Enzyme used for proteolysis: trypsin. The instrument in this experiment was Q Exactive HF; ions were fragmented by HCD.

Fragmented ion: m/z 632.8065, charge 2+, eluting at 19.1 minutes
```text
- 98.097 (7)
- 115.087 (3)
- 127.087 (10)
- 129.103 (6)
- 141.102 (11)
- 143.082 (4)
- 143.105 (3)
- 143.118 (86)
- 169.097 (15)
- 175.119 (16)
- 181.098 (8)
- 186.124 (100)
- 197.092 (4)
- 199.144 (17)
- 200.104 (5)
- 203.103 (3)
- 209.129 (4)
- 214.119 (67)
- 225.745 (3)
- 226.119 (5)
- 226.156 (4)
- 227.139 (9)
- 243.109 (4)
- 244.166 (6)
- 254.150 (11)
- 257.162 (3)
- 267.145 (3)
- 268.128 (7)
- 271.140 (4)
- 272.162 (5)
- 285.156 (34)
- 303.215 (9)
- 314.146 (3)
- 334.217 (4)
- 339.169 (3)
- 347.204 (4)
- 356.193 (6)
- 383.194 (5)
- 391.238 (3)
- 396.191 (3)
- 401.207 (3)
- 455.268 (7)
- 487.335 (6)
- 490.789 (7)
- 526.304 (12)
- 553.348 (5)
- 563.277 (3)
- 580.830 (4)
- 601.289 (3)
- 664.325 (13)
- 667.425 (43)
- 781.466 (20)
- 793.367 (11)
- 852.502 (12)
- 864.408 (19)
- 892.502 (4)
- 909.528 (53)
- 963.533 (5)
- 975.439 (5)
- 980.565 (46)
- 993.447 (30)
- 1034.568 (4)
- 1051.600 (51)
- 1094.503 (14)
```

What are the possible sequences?
(cam)-LTEAETSETAR
Reliability: high

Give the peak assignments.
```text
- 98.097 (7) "unassigned"
- 115.087 (3) "unassigned"
- 127.087 (10) "unassigned"
- 129.103 (6) "unassigned"
- 141.102 (11) "unassigned"
- 143.082 (4) "unassigned"
- 143.105 (3) "unassigned"
- 143.118 (86) "a1"
- 169.097 (15) "unassigned"
- 175.119 (16) "y1"
- 181.098 (8) "unassigned"
- 186.124 (100) "unassigned"
- 197.092 (4) "unassigned"
- 199.144 (17) "unassigned"
- 200.104 (5) "unassigned"
- 203.103 (3) "unassigned"
- 209.129 (4) "unassigned"
- 214.119 (67) "unassigned"
- 225.745 (3) "unassigned"
- 226.119 (5) "unassigned"
- 226.156 (4) "unassigned"
- 227.139 (9) "unassigned"
- 243.109 (4) "unassigned"
- 244.166 (6) "a2"
- 254.150 (11) "b2-H2O"
- 257.162 (3) "unassigned"
- 267.145 (3) "unassigned"
- 268.128 (7) "unassigned"
- 271.140 (4) "unassigned"
- 272.162 (5) "b2"
- 285.156 (34) "unassigned"
- 303.215 (9) "unassigned"
- 314.146 (3) "unassigned"
- 334.217 (4) "unassigned"
- 339.169 (3) "unassigned"
- 347.204 (4) "y3"
- 356.193 (6) "unassigned"
- 383.194 (5) "b3-H2O"
- 391.238 (3) "unassigned"
- 396.191 (3) "unassigned"
- 401.207 (3) "b3"
- 455.268 (7) "unassigned"
- 487.335 (6) "unassigned"
- 490.789 (7) "unassigned"
- 526.304 (12) "unassigned"
- 553.348 (5) "unassigned"
- 563.277 (3) "y5"
- 580.830 (4) "unassigned"
- 601.289 (3) "b5"
- 664.325 (13) "y6"
- 667.425 (43) "unassigned"
- 781.466 (20) "unassigned"
- 793.367 (11) "y7"
- 852.502 (12) "unassigned"
- 864.408 (19) "y8"
- 892.502 (4) "unassigned"
- 909.528 (53) "unassigned"
- 963.533 (5) "unassigned"
- 975.439 (5) "y9-H2O"
- 980.565 (46) "unassigned"
- 993.447 (30) "y9"
- 1034.568 (4) "unassigned"
- 1051.600 (51) "unassigned"
- 1094.503 (14) "y10"
```